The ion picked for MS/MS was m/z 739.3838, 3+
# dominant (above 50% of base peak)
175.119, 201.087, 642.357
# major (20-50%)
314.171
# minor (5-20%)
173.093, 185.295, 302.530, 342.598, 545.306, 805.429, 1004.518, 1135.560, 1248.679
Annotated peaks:
y1 +R: 175.119
y5: 545.306
y6 +P: 642.357
y7 +Y: 805.429
y9 +AQ: 1004.518
y10 +M: 1135.560
b2 +AE: 201.087
b3 +L: 314.171
a2: 173.093
Match: AELVGIEQQLMAQYPALADR
Confidence: very likely
Modifications: none | Chemical formula: C97H158N26O31S | Precursor mass error: -0.5 ppm | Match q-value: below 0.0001 | Observed mass: 2215.130 Da

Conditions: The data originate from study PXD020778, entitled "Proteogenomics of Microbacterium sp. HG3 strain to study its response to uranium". Organism: Microbacterium sp. Experimental condition: strain: HG3. The protein sample was treated with trypsin for digestion. Instrument: Q Exactive HF.